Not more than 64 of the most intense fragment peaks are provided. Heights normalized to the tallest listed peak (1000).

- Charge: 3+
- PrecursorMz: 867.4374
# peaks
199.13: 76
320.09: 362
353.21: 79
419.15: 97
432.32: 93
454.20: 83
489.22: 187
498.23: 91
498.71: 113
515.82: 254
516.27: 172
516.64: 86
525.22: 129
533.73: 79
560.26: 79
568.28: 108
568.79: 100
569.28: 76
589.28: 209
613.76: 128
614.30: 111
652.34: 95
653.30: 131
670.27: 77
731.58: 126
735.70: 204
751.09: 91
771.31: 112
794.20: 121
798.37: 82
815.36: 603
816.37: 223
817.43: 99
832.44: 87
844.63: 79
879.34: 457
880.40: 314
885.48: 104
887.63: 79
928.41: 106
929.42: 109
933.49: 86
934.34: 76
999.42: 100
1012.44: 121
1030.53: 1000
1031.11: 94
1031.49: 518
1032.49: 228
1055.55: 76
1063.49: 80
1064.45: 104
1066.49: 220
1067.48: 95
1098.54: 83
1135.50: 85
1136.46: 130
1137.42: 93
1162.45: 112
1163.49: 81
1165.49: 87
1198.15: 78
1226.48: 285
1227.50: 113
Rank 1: HLLQNSSNTAC(+57.02)LVVALPEPM(+15.99)SFR (probable, 90%)
PTMs: carbamidomethylation on C11 and oxidation on M20
Molecular formula: C112H182N32O35S2
Monoisotopic mass: 2599.2887 Da
Error: +0.7 ppm
Matched intensity: 25%
Bonds covered: 8 of 22
Annotation:
y7 879.34
y7 13C 880.40
b11 1226.48
b10 1066.49
b5-NH3 589.28
y5 653.30
b11^2+ 613.76
b11 13C 1227.50
y10 1162.45
b10 13C 1067.48
b9^2+ 498.23
y10 13C 1163.49
y9 1063.49
b10^2+ 533.73
b12^2+ 670.27

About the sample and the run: In terms of species, the sample is from Trichodesmium erythraeum IMS101. The sample: strain: IMS101. Proteolysis was carried out with trypsin. Note that the instrument was Orbitrap Fusion. Fragments were measured at unit resolution, so match them within 0.5 m/z.